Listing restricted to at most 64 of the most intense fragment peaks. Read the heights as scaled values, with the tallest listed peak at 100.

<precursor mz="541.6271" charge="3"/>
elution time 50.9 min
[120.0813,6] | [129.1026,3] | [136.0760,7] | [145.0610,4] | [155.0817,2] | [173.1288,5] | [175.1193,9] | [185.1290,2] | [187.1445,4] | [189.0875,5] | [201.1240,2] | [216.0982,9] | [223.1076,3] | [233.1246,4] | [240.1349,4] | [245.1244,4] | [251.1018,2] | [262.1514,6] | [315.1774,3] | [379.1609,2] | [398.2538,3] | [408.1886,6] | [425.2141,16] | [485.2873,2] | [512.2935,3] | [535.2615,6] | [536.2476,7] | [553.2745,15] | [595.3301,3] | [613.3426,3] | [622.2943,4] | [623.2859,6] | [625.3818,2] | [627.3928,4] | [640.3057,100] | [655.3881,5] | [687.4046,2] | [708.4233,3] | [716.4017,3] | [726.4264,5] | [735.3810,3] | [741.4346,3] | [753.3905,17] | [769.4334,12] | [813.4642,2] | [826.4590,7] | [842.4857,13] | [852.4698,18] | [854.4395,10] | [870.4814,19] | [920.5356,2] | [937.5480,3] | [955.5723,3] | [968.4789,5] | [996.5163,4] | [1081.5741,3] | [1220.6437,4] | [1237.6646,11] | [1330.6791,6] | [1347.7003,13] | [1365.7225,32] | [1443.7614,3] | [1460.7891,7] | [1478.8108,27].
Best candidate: GSLQRLNTLSQYSR (near certain, 99%)
PTMs: none
Precursor mass error: +3.6 ppm
Intensity explained: 82%
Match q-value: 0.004
Species: Homo sapiens
Order taken from the database: G1-S2
Ions assigned:
- y1 +R, 175.1193
- y2 +S, 262.1514
- y3 +Y, 425.2141
- y4 +Q, 553.2745
- y5 +S, 640.3057
- y6 +L, 753.3905
- y7 +T, 854.4395
- y8 +N, 968.4789
- y9 +L, 1081.5741
- y10 +R, 1237.6646
- y11 +Q, 1365.7225
- y12 +L, 1478.8108
- b2 +GS, 145.0610
- b6, 655.3881
- b7 +N, 769.4334
- b8 +T, 870.4814
- y2-NH3, 245.1244
- y3-NH3, 408.1886
- y4-H2O, 535.2615
- y4-NH3, 536.2476
- y5-H2O, 622.2943
- y5-NH3, 623.2859
- y6-H2O, 735.3810
- y10-NH3, 1220.6437
- y12-H2O, 1460.7891
- b3-H2O, 240.1349
- b8-H2O, 852.4698
- a6, 627.3928
- a7, 741.4346
- a8, 842.4857
- int. SL-CO, 173.1288
- int. SL, 201.1240
- int. NT, 216.0982
- int. YS-CO, 223.1076
- int. YS, 251.1018
- int. SQY, 379.1609
- int. LQR, 398.2538
- int. SLQR, 485.2873
- int. QRLN, 512.2935
- immonium Y, 136.0760

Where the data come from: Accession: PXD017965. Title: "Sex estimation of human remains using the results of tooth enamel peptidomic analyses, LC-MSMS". The biological source of the sample is Homo sapiens. The sample: material: tooth enamel (archaeological remains). Measurement was carried out with no protease digestion. MS instrument: Q Exactive.